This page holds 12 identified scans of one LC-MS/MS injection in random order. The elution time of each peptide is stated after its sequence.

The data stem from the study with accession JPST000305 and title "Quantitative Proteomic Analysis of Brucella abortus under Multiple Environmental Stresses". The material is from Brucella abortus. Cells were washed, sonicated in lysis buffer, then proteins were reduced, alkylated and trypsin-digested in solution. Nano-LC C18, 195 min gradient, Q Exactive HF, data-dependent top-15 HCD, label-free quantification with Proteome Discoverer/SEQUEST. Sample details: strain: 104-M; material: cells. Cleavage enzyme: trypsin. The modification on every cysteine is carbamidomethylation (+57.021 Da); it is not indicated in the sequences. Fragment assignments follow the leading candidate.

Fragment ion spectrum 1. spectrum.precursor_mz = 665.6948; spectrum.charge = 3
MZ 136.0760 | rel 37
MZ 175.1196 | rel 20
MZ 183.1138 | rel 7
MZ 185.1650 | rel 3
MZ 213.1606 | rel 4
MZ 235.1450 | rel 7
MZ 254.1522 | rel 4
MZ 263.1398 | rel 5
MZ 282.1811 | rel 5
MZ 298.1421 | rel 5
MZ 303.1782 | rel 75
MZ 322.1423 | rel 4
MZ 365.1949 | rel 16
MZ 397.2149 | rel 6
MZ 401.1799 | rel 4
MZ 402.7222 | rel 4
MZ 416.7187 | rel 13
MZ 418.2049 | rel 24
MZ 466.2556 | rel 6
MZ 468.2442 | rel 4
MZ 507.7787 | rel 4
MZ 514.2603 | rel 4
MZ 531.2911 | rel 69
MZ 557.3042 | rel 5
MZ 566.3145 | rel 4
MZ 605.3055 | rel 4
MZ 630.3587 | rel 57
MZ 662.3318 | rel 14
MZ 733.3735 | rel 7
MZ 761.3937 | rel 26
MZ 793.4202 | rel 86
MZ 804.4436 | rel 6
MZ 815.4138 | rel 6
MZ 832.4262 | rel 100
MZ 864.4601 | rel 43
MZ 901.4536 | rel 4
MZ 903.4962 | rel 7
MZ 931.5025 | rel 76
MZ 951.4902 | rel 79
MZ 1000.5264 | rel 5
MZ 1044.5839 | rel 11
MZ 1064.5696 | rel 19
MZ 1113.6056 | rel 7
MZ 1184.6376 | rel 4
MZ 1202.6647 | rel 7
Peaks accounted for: y(1) +R at 175.12, y(3) +GA at 303.18, y(4) +D at 418.20, y(5) +L at 531.29, y(6) +V at 630.36, y(7) +Y at 793.42, y(7)++ at 397.21, y(8) +A at 864.46, y(9) +S at 951.49, y(10) +L at 1064.57, b(3) +LNH at 365.19, b(6) +PEA at 662.33, b(7) +V at 761.39, b(8) +A at 832.43, b(8)++ at 416.72, b(9) +V at 931.50, b(9)++ at 466.26, b(10) +L at 1044.58, b(11)++ +S at 566.31, b(12) +A at 1202.66, y(4)-NH3 at 401.18, y(5)-NH3 at 514.26, b(8)-NH3 at 815.41, b(11)-H2O at 1113.61, b(11)-H2O++ at 557.30, b(12)-H2O at 1184.64, a(8) at 804.44, int VL-CO at 185.17, int VL at 213.16, int YV-CO at 235.15, int YV at 263.14, int PEA at 298.14, int SAY at 322.14, int PEAVA at 468.24, imm. Y at 136.08
Peptide call: LNHPEAVAVLSAYVLDGAR (99%)
Retention time: 68.3 min

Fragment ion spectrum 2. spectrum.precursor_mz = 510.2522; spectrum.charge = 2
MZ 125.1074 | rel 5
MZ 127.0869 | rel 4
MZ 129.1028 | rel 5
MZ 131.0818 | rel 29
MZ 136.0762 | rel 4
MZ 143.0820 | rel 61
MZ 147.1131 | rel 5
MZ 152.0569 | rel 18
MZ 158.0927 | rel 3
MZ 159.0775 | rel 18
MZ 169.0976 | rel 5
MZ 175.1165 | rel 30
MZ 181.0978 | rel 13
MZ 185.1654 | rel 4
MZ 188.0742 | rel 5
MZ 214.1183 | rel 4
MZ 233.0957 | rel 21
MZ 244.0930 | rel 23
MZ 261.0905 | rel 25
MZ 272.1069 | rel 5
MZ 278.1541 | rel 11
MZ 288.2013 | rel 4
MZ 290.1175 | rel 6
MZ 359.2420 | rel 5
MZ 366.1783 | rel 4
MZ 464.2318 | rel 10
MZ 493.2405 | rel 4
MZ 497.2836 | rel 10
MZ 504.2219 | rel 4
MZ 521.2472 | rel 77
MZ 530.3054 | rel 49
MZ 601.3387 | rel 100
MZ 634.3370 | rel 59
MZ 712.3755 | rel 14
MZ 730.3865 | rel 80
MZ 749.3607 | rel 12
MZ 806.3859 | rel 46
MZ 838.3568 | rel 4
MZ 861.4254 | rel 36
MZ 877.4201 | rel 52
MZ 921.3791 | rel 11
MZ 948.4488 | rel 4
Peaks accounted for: y(1) +R at 175.12, y(4) +GTM at 464.23, y(5) +G at 521.25, y(6) +L at 634.34, y(7) +D at 749.36, y(8) +G at 806.39, y(9) +A at 877.42, y(10) +A at 948.45, b(2) +AA at 143.08, b(3) +A at 214.12, y(1)-NH3 at 158.09, y(5)-NH3 at 504.22, y(7)-H2O++ at 366.18, int GT-CO at 131.08, int GT at 159.08, int TM at 233.10, int AGD at 244.09, int GTM-H2O at 272.11, int GTM at 290.12
Peptide call: AAAGDLGGTMR (99%)
Retention time: 25.1 min

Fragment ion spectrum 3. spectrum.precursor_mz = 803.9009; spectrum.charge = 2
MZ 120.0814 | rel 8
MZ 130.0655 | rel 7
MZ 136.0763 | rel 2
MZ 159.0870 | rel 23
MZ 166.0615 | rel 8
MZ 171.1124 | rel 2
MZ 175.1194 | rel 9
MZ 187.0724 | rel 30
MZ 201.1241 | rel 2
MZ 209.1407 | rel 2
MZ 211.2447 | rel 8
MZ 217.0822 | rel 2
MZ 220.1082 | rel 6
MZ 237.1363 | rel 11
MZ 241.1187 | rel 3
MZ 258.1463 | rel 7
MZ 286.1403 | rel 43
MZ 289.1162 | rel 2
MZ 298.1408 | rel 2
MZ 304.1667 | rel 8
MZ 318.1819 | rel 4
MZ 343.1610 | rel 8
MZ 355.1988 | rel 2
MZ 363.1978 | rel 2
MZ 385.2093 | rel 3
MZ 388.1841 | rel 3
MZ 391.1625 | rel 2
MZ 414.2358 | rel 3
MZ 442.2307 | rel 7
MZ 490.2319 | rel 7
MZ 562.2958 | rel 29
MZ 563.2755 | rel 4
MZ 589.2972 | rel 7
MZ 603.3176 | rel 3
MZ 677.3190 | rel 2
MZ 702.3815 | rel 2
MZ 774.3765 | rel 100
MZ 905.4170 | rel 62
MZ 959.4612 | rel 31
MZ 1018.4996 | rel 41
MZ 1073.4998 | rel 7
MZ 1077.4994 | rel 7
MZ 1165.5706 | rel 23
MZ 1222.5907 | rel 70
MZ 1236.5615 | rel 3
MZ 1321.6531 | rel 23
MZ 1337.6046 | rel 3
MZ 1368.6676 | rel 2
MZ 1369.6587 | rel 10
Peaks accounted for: y(1) +R at 175.12, y(3) +ST at 363.20, y(5) +QA at 562.30, y(6) +D at 677.32, y(7) +P at 774.38, y(8) +M at 905.42, y(9) +L at 1018.50, y(10) +F at 1165.57, y(11) +G at 1222.59, y(12) +V at 1321.65, b(2) +DA at 187.07, b(3) +V at 286.14, b(4) +V at 385.21, b(5) +G at 442.23, b(6) +F at 589.30, b(7) +L at 702.38, a(3) at 258.15, a(5) at 414.24, int AV at 171.11, int VGF at 304.17, int GFL at 318.18, int QAST at 388.18, imm. F at 120.08
Peptide call: DAVVGFLMPDQASTR (99%)
Retention time: 60.9 min

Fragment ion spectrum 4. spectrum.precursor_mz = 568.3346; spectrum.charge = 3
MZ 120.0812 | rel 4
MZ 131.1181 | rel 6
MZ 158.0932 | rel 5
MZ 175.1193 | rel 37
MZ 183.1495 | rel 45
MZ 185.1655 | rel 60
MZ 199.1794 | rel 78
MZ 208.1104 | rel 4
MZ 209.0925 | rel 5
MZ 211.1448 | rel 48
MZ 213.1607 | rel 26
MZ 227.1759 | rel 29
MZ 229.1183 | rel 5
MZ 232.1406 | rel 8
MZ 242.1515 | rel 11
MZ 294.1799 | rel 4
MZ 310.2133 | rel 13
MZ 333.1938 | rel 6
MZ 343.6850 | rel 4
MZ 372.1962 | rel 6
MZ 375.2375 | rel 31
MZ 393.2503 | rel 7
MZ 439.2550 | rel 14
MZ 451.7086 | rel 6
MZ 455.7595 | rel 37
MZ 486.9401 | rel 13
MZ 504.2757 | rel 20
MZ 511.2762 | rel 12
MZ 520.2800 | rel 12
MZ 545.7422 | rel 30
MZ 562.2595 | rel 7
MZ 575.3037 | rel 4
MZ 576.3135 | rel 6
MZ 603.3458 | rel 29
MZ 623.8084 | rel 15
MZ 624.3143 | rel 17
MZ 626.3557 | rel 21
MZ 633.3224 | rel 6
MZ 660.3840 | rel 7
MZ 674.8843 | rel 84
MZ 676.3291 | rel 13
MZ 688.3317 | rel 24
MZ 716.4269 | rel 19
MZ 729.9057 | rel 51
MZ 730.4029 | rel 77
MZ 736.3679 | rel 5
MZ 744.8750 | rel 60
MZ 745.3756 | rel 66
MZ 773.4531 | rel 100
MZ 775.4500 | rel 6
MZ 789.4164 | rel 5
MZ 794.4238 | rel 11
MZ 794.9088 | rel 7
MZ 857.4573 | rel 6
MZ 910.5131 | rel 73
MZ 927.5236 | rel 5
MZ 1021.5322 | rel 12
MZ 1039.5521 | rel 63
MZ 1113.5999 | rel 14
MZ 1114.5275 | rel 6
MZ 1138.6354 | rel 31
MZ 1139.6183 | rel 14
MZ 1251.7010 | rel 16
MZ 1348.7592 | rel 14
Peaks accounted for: y(1) +R at 175.12, y(3) +TV at 375.24, y(4) +E at 504.28, y(5) +V at 603.35, y(6) +L at 716.43, y(7) +G at 773.45, y(8) +H at 910.51, y(8)++ at 455.76, y(9) +E at 1039.55, y(9)++ at 520.28, y(10) +V at 1138.64, y(11) +L at 1251.70, y(11)++ at 626.36, y(12) +P at 1348.76, y(12)++ at 674.88, b(2) +IL at 227.18, y(1)-NH3 at 158.09, y(9)-H2O at 1021.53, y(9)-H2O++ at 511.28, y(13)-H2O++ at 729.91, y(13)-NH3++ at 730.40, a(2) at 199.18, int PL-CO at 183.15, int LV-CO at 185.17, int PL at 211.14, int LV at 213.16, int VE at 229.12, int LQ at 242.15, int PLV at 310.21, int PLVE at 439.26, int PLVEH at 576.31
Peptide call: ILQPLVEHGLVETVR (99%)
Retention time: 52.6 min

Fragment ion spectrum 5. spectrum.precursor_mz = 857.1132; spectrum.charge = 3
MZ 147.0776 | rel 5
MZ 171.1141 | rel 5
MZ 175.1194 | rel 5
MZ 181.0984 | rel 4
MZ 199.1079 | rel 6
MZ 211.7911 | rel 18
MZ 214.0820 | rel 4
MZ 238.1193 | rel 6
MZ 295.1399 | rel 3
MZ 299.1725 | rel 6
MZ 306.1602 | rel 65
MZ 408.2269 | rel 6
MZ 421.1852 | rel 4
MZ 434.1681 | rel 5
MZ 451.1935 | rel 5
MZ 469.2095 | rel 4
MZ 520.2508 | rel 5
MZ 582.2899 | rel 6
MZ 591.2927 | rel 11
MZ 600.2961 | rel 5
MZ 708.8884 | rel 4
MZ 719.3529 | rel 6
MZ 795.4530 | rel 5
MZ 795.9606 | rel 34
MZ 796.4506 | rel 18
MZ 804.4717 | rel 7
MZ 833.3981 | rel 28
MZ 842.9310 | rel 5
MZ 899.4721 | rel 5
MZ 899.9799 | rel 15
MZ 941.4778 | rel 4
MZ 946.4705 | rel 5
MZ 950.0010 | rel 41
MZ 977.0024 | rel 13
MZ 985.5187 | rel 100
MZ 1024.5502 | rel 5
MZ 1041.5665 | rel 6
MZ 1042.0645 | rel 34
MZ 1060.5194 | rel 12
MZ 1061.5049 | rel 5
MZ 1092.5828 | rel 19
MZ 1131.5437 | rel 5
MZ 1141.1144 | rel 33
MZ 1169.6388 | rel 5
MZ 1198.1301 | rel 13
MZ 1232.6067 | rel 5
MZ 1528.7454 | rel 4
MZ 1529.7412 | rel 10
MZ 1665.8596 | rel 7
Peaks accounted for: y(1) +R at 175.12, y(2) +M at 306.16, y(3) +D at 421.19, y(4) +V at 520.25, y(5) +A at 591.29, y(6) +Q at 719.35, y(7) +N at 833.40, y(8) +L at 946.47, y(9) +N at 1060.52, y(10) +A at 1131.54, y(11) +T at 1232.61, y(14) +PAQ at 1528.75, y(15)++ +R at 842.93, y(16)++ +L at 899.47, y(17)++ +T at 950.00, y(18)++ +A at 985.52, y(19)++ +L at 1042.06, y(20)++ +T at 1092.58, y(21)++ +P at 1141.11, y(22)++ +G at 1169.64, y(23)++ +G at 1198.13, b(7) at 600.30, b(11) at 1041.57, y(17)-NH3++ at 941.48, y(18)-NH3++ at 977.00, b(3)-H2O at 214.08, b(6)-H2O at 469.21, b(7)-H2O at 582.29, b(11)-NH3 at 1024.55, a(2) at 147.08, int AV at 171.11, int PT-H2O at 181.10, int PT at 199.11, int ANL at 299.17
Peptide call: SSGGPTLATLRPAQTANLNQAVDMR (99%)
Retention time: 51.5 min

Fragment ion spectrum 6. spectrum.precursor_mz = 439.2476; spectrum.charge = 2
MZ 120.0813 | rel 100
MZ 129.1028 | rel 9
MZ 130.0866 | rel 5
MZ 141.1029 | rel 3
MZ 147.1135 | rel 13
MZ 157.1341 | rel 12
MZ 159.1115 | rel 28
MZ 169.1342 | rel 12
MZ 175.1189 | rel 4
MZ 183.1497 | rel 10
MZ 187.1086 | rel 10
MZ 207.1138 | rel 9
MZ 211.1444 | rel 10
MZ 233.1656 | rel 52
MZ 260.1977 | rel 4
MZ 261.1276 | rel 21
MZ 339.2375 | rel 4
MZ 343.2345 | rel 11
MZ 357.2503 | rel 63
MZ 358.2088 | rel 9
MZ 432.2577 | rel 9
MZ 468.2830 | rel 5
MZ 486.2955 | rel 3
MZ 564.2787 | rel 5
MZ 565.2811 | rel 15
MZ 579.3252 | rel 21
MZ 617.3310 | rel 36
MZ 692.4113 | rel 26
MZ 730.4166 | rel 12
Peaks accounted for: y(1) +K at 147.11, y(2) +L at 260.20, y(3) +P at 357.25, y(4) +E at 486.30, y(5) +M at 617.33, y(6) +L at 730.42, y(1)-H2O at 129.10, y(1)-NH3 at 130.09, y(3)-H2O at 339.24, y(4)-H2O at 468.28, a(2) at 233.17, int PL-CO at 183.15, int PL at 211.14, imm. F at 120.08
Peptide call: FLMEPLK (99%)
Retention time: 49.3 min

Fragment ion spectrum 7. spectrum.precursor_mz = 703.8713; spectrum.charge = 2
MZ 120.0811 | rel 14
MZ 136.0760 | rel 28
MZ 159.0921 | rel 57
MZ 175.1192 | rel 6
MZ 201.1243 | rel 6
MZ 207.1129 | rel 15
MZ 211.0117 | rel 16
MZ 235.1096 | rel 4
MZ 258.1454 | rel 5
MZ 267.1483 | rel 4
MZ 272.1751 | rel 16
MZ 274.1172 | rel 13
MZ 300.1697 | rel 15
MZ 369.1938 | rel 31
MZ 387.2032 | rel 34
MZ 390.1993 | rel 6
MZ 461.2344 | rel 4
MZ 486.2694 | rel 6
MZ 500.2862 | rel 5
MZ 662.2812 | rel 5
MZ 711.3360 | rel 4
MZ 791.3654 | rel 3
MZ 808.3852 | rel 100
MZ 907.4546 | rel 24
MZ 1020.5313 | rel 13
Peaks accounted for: y(3) +NEK at 390.20, y(4) +A at 461.23, y(6) +SY at 711.34, y(7) +P at 808.39, y(8) +V at 907.45, y(9) +L at 1020.53, b(2) +IS at 201.12, b(3) +W at 387.20, b(4) +L at 500.29, y(2)-H2O at 258.15, y(7)-NH3 at 791.37, b(3)-H2O at 369.19, int YA-CO at 207.11, int YA at 235.11, int WL-CO at 272.18, int SW at 274.12, int WL at 300.17, int SWLV at 486.27, int PSYANE at 662.28, imm. Y at 136.08, imm. W at 159.09
Peptide call: ISWLVPSYANEK (99%)
Retention time: 58.4 min

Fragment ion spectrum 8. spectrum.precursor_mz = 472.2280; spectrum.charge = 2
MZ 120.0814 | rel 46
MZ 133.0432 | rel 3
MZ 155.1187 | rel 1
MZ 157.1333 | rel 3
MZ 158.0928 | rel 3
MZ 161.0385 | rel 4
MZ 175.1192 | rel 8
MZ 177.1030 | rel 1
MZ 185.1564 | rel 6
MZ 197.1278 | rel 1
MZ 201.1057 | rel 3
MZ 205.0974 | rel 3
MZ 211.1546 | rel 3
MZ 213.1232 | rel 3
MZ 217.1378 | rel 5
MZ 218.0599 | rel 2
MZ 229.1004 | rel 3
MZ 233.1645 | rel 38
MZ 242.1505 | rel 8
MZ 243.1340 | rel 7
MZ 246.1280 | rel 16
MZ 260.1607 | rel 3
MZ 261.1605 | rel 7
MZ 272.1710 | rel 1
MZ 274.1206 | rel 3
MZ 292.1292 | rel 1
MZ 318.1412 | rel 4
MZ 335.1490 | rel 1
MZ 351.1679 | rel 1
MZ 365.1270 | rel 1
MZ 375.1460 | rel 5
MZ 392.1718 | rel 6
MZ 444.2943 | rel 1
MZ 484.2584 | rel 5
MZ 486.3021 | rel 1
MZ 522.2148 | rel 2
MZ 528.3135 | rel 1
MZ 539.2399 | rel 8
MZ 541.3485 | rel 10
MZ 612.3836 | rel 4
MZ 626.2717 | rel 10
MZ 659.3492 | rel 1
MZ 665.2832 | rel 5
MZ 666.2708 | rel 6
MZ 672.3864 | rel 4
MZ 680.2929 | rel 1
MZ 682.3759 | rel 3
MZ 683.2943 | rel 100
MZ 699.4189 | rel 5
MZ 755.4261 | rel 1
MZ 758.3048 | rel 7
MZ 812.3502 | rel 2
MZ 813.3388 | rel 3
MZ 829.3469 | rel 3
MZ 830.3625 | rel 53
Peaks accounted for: y(1) +R at 175.12, y(2) +C at 335.15, y(3) +G at 392.17, y(4) +F at 539.24, y(5) +S at 626.27, y(6) +G at 683.29, y(7) +F at 830.36, b(2) +IF at 261.16, y(1)-NH3 at 158.09, y(3)-NH3 at 375.15, y(4)-NH3 at 522.21, y(6)-H2O at 665.28, y(6)-NH3 at 666.27, y(7)-H2O at 812.35, y(7)-NH3 at 813.34, a(2) at 233.16, int FG-CO at 177.10, int FG at 205.10, int GC at 218.06, int FGS-H2O at 274.12, int FGS at 292.13, int FGC at 365.13, imm. F at 120.08, imm. C(cam) at 133.04
Peptide call: IFGSFGCR (99%)
Retention time: 42.9 min

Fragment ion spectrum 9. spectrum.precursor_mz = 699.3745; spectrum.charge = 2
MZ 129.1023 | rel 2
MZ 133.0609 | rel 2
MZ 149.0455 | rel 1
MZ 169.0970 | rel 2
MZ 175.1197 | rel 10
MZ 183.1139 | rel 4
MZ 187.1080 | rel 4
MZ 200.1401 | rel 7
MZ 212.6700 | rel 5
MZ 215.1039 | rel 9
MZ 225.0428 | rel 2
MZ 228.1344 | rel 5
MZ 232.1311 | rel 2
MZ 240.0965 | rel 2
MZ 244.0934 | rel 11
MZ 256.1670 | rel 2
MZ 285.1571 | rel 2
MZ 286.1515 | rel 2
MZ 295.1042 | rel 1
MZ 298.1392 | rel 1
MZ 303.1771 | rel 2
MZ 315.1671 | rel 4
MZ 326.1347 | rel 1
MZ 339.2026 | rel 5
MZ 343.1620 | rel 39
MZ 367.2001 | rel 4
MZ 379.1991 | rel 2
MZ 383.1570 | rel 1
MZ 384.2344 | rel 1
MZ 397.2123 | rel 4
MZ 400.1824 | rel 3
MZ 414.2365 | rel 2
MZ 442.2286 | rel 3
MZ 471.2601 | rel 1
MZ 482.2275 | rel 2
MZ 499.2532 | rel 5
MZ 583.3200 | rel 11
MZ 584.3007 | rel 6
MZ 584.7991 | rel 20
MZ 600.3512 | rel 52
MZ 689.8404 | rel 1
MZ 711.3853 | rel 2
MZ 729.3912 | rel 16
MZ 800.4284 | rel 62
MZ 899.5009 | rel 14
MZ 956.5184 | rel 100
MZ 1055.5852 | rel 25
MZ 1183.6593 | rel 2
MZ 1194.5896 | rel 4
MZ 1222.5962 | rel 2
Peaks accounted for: y(1) +R at 175.12, y(2) +Q at 303.18, y(5) +PSI at 600.35, y(6) +E at 729.39, y(7) +A at 800.43, y(8) +V at 899.50, y(9) +G at 956.52, y(10) +V at 1055.59, y(11) +Q at 1183.66, b(2) +VD at 215.10, b(3) +Q at 343.16, b(4) +V at 442.23, b(5) +G at 499.25, y(2)-NH3 at 286.15, y(5)-NH3 at 583.32, y(6)-H2O at 711.39, b(3)-NH3 at 326.13, b(5)-NH3 at 482.23, a(2) at 187.11, a(3) at 315.17, a(4) at 414.24, a(5) at 471.26, int QV-CO at 200.14, int QV at 228.13, int DQ at 244.09, int VGV at 256.17, int QVG at 285.16, int AEP at 298.14, int VAEP at 397.21, int DQVG at 400.18
Peptide call: VDQVGVAEPSIQR (99%)
Retention time: 35.7 min

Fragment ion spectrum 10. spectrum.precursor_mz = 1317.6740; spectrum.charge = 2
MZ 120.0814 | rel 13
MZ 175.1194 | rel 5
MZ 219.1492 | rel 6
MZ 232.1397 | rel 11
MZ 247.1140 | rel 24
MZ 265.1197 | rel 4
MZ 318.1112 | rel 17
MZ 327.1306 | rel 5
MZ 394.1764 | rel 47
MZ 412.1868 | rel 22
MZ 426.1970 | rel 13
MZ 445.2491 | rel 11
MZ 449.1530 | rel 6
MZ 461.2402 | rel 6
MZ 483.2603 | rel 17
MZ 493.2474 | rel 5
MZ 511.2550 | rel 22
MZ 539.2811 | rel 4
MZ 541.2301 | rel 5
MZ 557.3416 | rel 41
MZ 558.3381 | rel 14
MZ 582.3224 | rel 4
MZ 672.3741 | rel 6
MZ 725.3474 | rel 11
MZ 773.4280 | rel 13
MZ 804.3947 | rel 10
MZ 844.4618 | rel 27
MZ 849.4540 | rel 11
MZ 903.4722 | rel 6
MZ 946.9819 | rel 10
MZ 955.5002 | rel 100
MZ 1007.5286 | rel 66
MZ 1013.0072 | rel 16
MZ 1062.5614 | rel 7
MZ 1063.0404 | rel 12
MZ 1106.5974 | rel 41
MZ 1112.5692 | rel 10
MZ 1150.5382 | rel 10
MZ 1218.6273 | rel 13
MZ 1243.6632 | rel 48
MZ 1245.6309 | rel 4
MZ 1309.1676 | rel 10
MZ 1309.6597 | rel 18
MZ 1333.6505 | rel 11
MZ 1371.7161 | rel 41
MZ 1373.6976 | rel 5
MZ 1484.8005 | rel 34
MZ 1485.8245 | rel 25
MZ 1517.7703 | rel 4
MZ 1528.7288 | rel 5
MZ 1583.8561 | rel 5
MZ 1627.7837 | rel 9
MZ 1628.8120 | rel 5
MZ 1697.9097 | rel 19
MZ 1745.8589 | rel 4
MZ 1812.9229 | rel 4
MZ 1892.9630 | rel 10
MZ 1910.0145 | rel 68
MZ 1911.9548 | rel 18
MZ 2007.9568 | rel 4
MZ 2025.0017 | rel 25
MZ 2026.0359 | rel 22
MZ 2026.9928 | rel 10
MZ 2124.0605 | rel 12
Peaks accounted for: y(1) +R at 175.12, y(2) +G at 232.14, y(4) +NV at 445.25, y(5) +L at 558.34, y(6) +N at 672.37, y(7) +T at 773.43, y(8) +A at 844.46, y(9) +Y at 1007.53, y(10) +V at 1106.60, y(11) +H at 1243.66, y(12) +Q at 1371.72, y(13) +I at 1484.80, y(14) +V at 1583.86, y(15) +N at 1697.91, y(15)++ at 849.45, y(16) +D at 1812.92, y(17) +P at 1910.01, y(17)++ at 955.50, y(18) +D at 2025.00, y(18)++ at 1013.01, y(19) +V at 2124.06, y(19)++ at 1062.56, b(2) +YT at 265.12, b(3) +F at 412.19, b(4) +V at 511.26, b(6) +VD at 725.35, b(10) at 1150.54, b(13) +IQH at 1528.73, b(14) +V at 1627.78, y(17)-NH3 at 1892.96, y(17)-NH3++ at 946.98, y(18)-NH3 at 2007.96, b(3)-H2O at 394.18, b(4)-H2O at 493.25, b(7)-H2O at 804.39, b(11)-H2O at 1245.63, b(12)-H2O at 1373.70, a(4) at 483.26, parent-NH3++ at 1309.17, int PDN at 327.13, int PDNV at 426.20, int FVVD at 461.24, int PDNVI at 539.28, imm. F at 120.08, parent-NH3++ isotope at 1309.66
Peptide call: YTFVVDPDNVIQHVYATNLNVGR (99%)
Retention time: 70.6 min

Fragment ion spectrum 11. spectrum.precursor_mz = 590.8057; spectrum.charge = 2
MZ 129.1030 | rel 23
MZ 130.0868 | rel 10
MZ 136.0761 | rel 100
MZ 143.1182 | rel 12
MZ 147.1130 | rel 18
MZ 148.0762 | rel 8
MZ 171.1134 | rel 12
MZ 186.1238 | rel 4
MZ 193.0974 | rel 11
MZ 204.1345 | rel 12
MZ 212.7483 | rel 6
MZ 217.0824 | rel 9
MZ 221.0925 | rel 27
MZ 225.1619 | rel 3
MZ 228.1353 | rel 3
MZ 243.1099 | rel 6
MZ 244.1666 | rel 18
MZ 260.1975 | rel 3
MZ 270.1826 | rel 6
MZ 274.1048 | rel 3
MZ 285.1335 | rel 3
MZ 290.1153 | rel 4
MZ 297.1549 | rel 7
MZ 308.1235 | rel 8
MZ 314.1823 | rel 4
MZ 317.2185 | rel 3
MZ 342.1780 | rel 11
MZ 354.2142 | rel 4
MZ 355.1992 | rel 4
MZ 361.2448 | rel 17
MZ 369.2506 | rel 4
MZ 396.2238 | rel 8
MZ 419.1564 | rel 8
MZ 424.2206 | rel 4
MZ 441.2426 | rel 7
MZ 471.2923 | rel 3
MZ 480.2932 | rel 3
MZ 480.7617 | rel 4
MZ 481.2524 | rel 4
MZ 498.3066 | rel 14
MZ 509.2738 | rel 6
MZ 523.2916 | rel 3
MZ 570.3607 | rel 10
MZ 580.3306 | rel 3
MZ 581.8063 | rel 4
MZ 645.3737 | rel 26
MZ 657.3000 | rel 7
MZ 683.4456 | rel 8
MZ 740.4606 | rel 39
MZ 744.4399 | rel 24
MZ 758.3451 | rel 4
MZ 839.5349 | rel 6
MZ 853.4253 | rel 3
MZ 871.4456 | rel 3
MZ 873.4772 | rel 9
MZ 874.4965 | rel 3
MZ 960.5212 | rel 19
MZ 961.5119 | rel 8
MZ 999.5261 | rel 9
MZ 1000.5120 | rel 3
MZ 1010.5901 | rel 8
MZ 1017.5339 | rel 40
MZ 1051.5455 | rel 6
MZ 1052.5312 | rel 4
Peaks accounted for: y(1) +K at 147.11, y(2) +L at 260.20, y(3) +T at 361.24, y(4) +H at 498.31, y(5) +F at 645.37, y(6) +V at 744.44, y(7) +E at 873.48, y(8) +S at 960.52, y(8)++ at 480.76, y(9) +G at 1017.53, y(9)++ at 509.27, b(2) +YG at 221.09, b(3) +S at 308.12, y(1)-H2O at 129.10, y(1)-NH3 at 130.09, y(4)-H2O at 480.29, y(5)-H2O++ at 314.18, y(9)-H2O at 999.53, y(9)-NH3 at 1000.51, b(3)-H2O at 290.12, b(4)-H2O at 419.16, a(2) at 193.10, parent-H2O++ at 581.81, int SE at 217.08, int GSE at 274.10, int FH at 285.13, imm. Y at 136.08
Peptide call: YGSEVFHTLK (99%)
Probable second peptide in the scan: VAGNVGIVVQPK (2+, m/z 590.86): b(2) at 171.11, b(3) at 228.14, y(2) at 244.17, b(4) at 342.18, b(5) at 441.24, y(4) at 471.29, y(5) at 570.36, y(6) at 683.45, y(8) at 839.53
Retention time: 36.5 min

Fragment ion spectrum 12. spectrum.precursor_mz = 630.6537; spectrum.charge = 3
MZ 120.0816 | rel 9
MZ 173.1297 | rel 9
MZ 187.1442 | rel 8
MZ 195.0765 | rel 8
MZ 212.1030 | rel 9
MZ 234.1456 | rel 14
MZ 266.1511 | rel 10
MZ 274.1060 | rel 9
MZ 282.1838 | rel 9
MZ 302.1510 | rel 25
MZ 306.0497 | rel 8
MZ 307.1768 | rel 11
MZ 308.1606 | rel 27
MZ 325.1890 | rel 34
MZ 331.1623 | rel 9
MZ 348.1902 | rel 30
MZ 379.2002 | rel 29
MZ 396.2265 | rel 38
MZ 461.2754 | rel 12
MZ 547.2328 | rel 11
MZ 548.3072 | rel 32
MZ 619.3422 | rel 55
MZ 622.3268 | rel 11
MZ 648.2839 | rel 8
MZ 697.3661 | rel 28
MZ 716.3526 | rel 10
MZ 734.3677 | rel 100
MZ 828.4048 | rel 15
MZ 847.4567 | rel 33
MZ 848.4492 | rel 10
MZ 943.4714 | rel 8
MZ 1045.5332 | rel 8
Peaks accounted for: y(2) +SK at 234.15, y(3) +N at 348.19, y(4) +L at 461.28, y(5) +S at 548.31, y(6) +A at 619.34, y(7) +D at 734.37, y(8) +L at 847.46, b(2) +NP at 212.10, b(3) +L at 325.19, b(4) +A at 396.23, b(7) +PFG at 697.37, b(8) +M at 828.40, y(3)-NH3 at 331.16, y(7)-H2O at 716.35, y(10)-NH3 at 1045.53, b(2)-NH3 at 195.08, b(3)-H2O at 307.18, b(3)-NH3 at 308.16, b(4)-NH3 at 379.20, b(6)-H2O at 622.33, int DAS at 274.11, int PLA at 282.18, int PFG at 302.15, int PFGMN at 547.23, int PFGMNT at 648.28, imm. F at 120.08
Peptide call: NPLAPFGMNTLDASLNSK (99%)
Retention time: 65.8 min